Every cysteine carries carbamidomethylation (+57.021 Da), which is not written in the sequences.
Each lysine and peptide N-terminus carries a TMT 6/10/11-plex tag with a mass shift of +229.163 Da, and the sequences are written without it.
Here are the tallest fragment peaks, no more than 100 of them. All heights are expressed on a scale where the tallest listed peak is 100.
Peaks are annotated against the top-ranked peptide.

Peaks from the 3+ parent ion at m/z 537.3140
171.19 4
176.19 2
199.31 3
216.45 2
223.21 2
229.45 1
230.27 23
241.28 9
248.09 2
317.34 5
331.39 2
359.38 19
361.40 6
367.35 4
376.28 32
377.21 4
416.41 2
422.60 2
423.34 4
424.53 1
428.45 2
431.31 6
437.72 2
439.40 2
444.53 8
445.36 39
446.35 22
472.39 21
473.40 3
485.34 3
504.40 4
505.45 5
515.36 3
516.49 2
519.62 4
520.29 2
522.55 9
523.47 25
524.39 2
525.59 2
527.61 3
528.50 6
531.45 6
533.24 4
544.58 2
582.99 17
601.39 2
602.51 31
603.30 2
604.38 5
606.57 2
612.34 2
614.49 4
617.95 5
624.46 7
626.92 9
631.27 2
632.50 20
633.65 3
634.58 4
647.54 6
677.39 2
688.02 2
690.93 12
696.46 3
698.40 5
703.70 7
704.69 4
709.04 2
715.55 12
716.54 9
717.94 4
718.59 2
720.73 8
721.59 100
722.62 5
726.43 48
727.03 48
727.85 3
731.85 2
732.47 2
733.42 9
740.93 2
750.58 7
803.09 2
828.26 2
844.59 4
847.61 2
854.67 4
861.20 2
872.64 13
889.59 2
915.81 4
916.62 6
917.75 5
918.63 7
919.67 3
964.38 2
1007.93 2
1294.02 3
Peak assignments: {"y(1)": 376.28, "y(2)": 523.47, "y(3)": 624.46, "y(4)": 721.59, "y(5)++": 439.40, "y(8)++": 582.99, "y(9)": 1294.02, "y(9)++": 647.54, "b(1)": 317.34, "b(3)": 533.24, "b(4)": 632.50, "b(5)": 733.42, "b(5)++": 367.35, "b(6)": 889.59, "b(6)++": 445.36, "b(9)++": 617.95, "y(1)-NH3": 359.38, "b(3)-H2O": 515.36, "b(4)-H2O": 614.49, "b(5)-H2O": 715.55, "b(6)-NH3": 872.64, "y(1) isotope": 377.21, "y(2) isotope": 524.39, "b(4) isotope": 633.65, "y(4) isotope": 722.62}
Top hit: SESVTRPTFK
Match probability: 0.99
Alternative assignments: none
PTMs: only the fixed ones | Monoisotopic mass: 1608.9241 Da | Mass error: -2.4 ppm | Intensity explained: 43% | Cleavages seen: 9 of 9 | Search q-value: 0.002 | Protein match: Titin (Ttn, A2ASS6) | Position in protein: 31672-31681 | Termini: one end was not made by the enzyme

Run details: The sample originates from Mus musculus. Sample conditions: strain: Diversity Outbred; material: heart; mixed in run: 10 mice of ages 6, 12 and 18 months, both sexes. enzyme=trypsin. Mass spectrometer: Orbitrap Fusion. Fragmentation method: CID. Fragment tolerance: 0.5 m/z.